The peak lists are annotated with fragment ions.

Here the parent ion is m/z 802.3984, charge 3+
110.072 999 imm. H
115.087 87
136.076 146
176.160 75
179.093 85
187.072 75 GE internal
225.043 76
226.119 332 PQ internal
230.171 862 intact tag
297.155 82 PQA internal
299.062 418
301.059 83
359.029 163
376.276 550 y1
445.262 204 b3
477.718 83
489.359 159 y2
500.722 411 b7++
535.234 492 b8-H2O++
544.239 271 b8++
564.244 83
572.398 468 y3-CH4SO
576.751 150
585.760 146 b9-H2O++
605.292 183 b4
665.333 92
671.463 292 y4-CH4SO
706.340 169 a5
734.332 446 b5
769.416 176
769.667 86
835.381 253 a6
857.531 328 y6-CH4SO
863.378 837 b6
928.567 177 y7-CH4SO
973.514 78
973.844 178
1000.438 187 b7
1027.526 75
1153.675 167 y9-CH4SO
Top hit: [TMT6plex]-SGAC[Carbamidomethyl]EEHSTPQAGEVM[Oxidation]LK[TMT6plex] - probable
Mods: a TMT 6/10/11-plex tag on the N-terminus, carbamidomethylation on C4, oxidation on M16 and a TMT 6/10/11-plex tag on K18
Molecular formula: C94[13C]8H167N25[15N]2O35S2
Monoisotopic mass: 2404.1768 Da
Precursor error: -1.4 ppm
Intensity explained: 79%
Cleavages seen: 8 of 17
Protein: Copper-transporting ATPase 1 (Atp7a, Q64430)
Location: 157-174
Residues the ladder does not order: S1-A3, T9-M16

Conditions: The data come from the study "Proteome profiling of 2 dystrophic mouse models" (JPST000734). The sample comes from Mus musculus. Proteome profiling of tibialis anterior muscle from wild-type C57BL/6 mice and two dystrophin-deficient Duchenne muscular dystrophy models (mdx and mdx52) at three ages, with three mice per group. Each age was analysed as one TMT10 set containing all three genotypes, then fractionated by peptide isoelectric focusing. Sample conditions: strain: C57BL/6 background; material: tibialis anterior muscle; health: mixed: healthy and Duchenne muscular dystrophy models; time: 16 weeks of age; multiplexed genotypes: wild type, mdx, mdx52 (3 mice each); fraction: IEF fraction 63. Proteolysis was carried out with trypsin. Data were collected with HCD fragmentation on Q Exactive.